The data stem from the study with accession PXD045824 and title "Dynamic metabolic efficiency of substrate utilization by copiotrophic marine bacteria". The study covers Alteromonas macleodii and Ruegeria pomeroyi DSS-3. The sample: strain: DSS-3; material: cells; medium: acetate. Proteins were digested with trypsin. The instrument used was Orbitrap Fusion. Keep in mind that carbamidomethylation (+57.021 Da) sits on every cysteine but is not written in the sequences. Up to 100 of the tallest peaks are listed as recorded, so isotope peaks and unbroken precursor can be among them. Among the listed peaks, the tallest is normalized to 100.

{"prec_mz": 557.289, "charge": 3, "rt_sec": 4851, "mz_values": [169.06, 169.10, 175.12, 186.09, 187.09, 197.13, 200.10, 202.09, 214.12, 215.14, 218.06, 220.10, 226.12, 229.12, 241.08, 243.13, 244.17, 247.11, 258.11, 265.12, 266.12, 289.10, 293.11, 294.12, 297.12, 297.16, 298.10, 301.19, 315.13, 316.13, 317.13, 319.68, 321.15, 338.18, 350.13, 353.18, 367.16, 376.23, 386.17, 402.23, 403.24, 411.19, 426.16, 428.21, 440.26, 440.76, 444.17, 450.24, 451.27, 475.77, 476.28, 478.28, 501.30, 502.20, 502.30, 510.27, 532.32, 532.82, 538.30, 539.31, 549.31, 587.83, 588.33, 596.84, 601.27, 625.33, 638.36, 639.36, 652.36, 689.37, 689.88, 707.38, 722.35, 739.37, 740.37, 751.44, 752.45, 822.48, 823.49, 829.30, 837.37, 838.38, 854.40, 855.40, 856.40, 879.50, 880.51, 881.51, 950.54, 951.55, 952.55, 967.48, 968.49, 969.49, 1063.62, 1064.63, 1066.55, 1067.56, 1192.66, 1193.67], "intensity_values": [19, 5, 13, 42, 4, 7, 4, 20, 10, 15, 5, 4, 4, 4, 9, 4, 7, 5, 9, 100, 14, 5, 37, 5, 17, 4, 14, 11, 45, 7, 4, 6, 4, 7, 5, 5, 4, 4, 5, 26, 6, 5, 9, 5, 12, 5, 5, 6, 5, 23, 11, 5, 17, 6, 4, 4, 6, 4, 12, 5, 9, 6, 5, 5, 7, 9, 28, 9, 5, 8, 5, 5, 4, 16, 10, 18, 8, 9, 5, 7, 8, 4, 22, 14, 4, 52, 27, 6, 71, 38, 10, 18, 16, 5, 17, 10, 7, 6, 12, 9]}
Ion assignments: 244.17: y(2); 301.19: y(3); 402.23: y(4); 501.30: y(5); 638.36: y(6); 319.68: y(6)++; 751.44: y(7); 376.23: y(7)++; 822.48: y(8); 879.50: y(9); 440.26: y(9)++; 950.54: y(10); 475.77: y(10)++; 1063.62: y(11); 532.32: y(11)++; 1192.66: y(12); 596.84: y(12)++; 689.37: y(14)++; 293.11: b(2); 350.13: b(3); 587.83: y(12)-H2O++; 265.12: a(2); 186.09: int. GQ; 200.10: int. AGA; 215.14: int. EI-CO; 243.13: int. EI; 258.11: int. QE; 297.12: int. EGQ-H2O; 315.13: int. EGQ; 428.21: int. GQEI; 444.17: int. EGQE; 187.09: int. GQ 13C; 266.12: a(2) 13C; 294.12: b(2) 13C; 316.13: int. EGQ 13C; 403.24: y(4) 13C; 440.76: y(9)++ 13C; 476.28: y(10)++ 13C; 502.30: y(5) 13C; 588.33: y(12)-H2O++ 13C; 639.36: y(6) 13C; 689.88: y(14)++ 13C; 752.45: y(7) 13C; 823.49: y(8) 13C; 880.51: y(9) 13C; 881.51: y(9) 13C2; 951.55: y(10) 13C; 952.55: y(10) 13C2; 1064.63: y(11) 13C; 1193.67: y(12) 13C
Candidate: YEGQEIAGALHVTGPK (confident)
Elemental formula: C74H116N20O24 | Share of listed intensity explained: 67% | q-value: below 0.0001
Probable second peptide in the scan: AAAAGCVVIDNSSLYR, 3+, precursor 556.28. Ions: 175.12: y(1); 214.12: b(3); 338.18: y(2); 451.27: y(3); 502.20: b(6); 538.30: y(4); 601.27: b(7); 625.33: y(5); 739.37: y(6); 854.40: y(7); 967.48: y(8); 1066.55: y(9)